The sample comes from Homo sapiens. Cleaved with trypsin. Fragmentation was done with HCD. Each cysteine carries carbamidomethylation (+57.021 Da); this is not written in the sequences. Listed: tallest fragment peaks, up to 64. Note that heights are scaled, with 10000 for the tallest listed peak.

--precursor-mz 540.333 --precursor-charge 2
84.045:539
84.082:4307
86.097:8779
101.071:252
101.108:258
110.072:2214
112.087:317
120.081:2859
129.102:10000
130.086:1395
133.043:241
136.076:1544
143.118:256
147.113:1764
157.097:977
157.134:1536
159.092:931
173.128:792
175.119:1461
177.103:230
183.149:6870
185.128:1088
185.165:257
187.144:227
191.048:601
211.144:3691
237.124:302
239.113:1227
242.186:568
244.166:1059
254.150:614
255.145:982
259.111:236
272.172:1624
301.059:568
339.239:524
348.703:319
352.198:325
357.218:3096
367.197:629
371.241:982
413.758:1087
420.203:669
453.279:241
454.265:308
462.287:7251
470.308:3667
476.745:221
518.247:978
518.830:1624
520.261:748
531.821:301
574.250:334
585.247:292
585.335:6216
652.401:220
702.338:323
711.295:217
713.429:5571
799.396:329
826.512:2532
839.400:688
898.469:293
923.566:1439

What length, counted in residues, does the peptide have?
The peptide has 9 residues.

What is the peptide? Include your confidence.
  (+43.01)-IPLKDVVPR (confidence 99%)

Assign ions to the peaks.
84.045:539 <?>
84.082:4307 <imm. K-NH3>
86.097:8779 <imm. L/I>
101.071:252 <?>
101.108:258 <imm. K>
110.072:2214 <?>
112.087:317 <imm. R-NH3>
120.081:2859 <?>
129.102:10000 <a1>
130.086:1395 <?>
133.043:241 <?>
136.076:1544 <?>
143.118:256 <?>
147.113:1764 <?>
157.097:977 <b1>
157.134:1536 <?>
159.092:931 <?>
173.128:792 <?>
175.119:1461 <y1>
177.103:230 <?>
183.149:6870 <int PL-CO>
185.128:1088 <?>
185.165:257 <?>
187.144:227 <?>
191.048:601 <?>
211.144:3691 <int PL>
237.124:302 <?>
239.113:1227 <?>
242.186:568 <int LK>
244.166:1059 <?>
254.150:614 <b2>
255.145:982 <y2-NH3>
259.111:236 <?>
272.172:1624 <y2>
301.059:568 <?>
339.239:524 <a3>
348.703:319 <y6-NH3^2+>
352.198:325 <?>
357.218:3096 <y6^2+>
367.197:629 <?>
371.241:982 <y3>
413.758:1087 <y7^2+>
420.203:669 <?>
453.279:241 <b8^2+>
454.265:308 <int PLKD>
462.287:7251 <y8^2+>
470.308:3667 <y4>
476.745:221 <?>
518.247:978 <?>
518.830:1624 <?>
520.261:748 <?>
531.821:301 <precursor-NH3^2+>
574.250:334 <?>
585.247:292 <?>
585.335:6216 <y5>
652.401:220 <int PLKDVV>
702.338:323 <?>
711.295:217 <?>
713.429:5571 <y6>
799.396:329 <?>
826.512:2532 <y7>
839.400:688 <?>
898.469:293 <?>
923.566:1439 <y8>

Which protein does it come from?
Tyrosine-protein kinase CSK (CSK, P41240), residues 390 to 398.

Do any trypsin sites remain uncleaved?
Total missed: 1 (after K4).

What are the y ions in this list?
y1, y2, y3, y4, y5, y6, y7 and y8.